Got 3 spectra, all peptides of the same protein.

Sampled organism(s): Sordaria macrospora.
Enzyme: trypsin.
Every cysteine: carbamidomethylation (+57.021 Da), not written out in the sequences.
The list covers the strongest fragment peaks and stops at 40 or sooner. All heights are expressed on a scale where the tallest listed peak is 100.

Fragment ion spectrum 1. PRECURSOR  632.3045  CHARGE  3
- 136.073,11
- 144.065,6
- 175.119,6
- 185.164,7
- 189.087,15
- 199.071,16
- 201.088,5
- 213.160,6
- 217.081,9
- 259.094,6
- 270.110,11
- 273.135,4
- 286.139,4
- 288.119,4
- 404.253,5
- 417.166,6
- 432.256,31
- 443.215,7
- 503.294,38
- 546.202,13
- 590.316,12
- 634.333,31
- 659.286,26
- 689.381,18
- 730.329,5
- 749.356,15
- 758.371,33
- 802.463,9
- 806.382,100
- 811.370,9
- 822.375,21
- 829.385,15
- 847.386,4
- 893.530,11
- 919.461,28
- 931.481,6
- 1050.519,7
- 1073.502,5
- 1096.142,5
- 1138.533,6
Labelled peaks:
y1 175.119
int IV-CO 185.164
a2 189.087
b2-H2O 199.071
int AE 201.088
int IV 213.160
b2 217.081
int EE 259.094
b3-H2O 270.110
int LGD 286.139
b3 288.119
b4 417.166
y4 432.256
int AEEI 443.215
y5 503.294
b5 546.202
y6 634.333
b6 659.286
y7 749.356
y8 806.382
b8 829.385
y9 919.461
Proposed peptides:
1. DTAEEIVAM(ox)LGDMAGTVR | secure, 99%

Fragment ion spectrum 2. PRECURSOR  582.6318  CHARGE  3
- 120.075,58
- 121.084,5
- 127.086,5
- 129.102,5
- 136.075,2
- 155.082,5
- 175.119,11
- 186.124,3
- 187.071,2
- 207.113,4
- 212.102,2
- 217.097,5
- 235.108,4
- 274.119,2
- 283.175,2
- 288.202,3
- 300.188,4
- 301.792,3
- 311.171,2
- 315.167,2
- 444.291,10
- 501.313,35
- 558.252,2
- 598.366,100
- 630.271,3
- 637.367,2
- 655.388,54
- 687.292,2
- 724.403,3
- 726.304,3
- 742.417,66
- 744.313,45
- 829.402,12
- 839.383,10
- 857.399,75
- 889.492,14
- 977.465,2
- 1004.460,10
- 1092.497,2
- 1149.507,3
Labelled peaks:
int GP-CO 127.086
int GP 155.082
y1 175.119
b2 186.124
int GE 187.071
int FS-CO 207.113
int GPG 212.102
int FS-H2O 217.097
int FS 235.108
y2 288.202
int PGGV 311.171
b3 315.167
y4 444.291
y5 501.313
y6 598.366
b6 630.271
y7 655.388
b7 687.292
y8-H2O 724.403
b8-H2O 726.304
y8 742.417
b8 744.313
a9 829.402
b9-H2O 839.383
b9 857.399
y9 889.492
b10 1004.460
Proposed peptides:
1. KGEEGEGGLFSGPGGVLR | secure, 99%

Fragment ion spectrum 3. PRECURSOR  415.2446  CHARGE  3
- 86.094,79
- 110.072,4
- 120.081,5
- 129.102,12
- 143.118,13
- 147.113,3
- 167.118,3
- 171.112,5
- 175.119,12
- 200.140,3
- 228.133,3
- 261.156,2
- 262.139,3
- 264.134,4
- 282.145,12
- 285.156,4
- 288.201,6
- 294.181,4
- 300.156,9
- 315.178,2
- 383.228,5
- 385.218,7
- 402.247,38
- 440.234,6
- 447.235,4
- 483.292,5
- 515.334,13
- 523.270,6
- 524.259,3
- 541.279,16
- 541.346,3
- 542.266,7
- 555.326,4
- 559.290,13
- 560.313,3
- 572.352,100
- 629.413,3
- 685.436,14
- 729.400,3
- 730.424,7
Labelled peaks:
immonium L/I 86.094
int LG-CO 143.118
int LG 171.112
y1 175.119
int IN-CO 200.140
int IN 228.133
int PTT-H2O 282.145
int GIN 285.156
y2 288.201
int PTT 300.156
y3-NH3 385.218
y3 402.247
b4-H2O 440.234
y4 515.334
b5-H2O 541.279
b5-NH3 542.266
y5-NH3 555.326
b5 559.290
y5 572.352
y6 685.436
b7 729.400
Proposed peptides:
1. KMPTTLGINLR | secure, 99%

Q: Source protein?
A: Actin cytoskeleton-regulatory complex protein SLA1 (SMACR_00471, A0A8S9A407).

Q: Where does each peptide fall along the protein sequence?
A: KMPTTLGINLR (298-308), DTAEEIVAMLGDMAGTVR (361-378), KGEEGEGGLFSGPGGVLR (729-746).

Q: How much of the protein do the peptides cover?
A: 47/1174 residues (4%).